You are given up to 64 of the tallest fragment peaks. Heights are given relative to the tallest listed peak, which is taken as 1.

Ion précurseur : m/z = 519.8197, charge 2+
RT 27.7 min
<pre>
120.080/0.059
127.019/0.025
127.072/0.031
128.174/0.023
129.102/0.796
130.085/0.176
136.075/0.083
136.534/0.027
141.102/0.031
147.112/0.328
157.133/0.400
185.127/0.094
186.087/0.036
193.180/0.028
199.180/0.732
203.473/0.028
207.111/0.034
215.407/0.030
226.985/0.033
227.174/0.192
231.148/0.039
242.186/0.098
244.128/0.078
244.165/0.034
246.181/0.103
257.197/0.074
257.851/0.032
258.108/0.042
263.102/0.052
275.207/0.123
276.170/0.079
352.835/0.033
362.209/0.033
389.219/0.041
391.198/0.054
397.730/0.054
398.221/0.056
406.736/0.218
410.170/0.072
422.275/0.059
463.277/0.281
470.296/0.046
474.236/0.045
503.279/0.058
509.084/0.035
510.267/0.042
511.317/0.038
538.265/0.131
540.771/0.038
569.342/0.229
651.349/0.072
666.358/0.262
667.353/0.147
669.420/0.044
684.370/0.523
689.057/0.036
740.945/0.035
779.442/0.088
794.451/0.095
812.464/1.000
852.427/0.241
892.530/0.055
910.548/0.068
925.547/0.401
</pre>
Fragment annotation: 120.080 [imm(F)] | 129.102 [y1-H2O] | 130.085 [y1-NH3] | 147.112 [y1] | 199.180 [a2] | 227.174 [b2] | 242.186 [int. LK] | 244.128 [int. KD] | 257.197 [y2-H2O] | 263.102 [int. DF] | 275.207 [y2] | 276.170 [int. FK] | 391.198 [int. KDF] | 397.730 [y6-H2O²⁺] | 398.221 [y6-NH3²⁺] | 406.736 [y6²⁺] | 410.170 [int. DFF] | 422.275 [y3] | 463.277 [y7²⁺] | 470.296 [b4] | 538.265 [int. KDFF] | 569.342 [y4] | 666.358 [y5-H2O] | 684.370 [y5] | 794.451 [y6-H2O] | 812.464 [y6] | 892.530 [b7] | 925.547 [y7]
Sequence: ILKDFFKK, almost certain
Elemental formula: C52H83N11O11; Monoisotopic mass: 1037.6274 Da; Precursor error: -2.4 ppm; Intensity explained: 74%; Backbone bonds with an ion: 7 of 7; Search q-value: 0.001; From protein: SGNH/GDSL hydrolase family protein (Fjoh_0301, A5FN89); Location: 286-293

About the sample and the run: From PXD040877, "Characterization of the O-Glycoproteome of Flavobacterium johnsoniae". The sample is from Flavobacterium johnsoniae UW101. Sample conditions: strain: UW101; extract: SDS-PAGE gel bands, trypsin digest. The proteins underwent trypsin digestion. The experiment used Orbitrap Fusion Lumos as its mass spectrometer.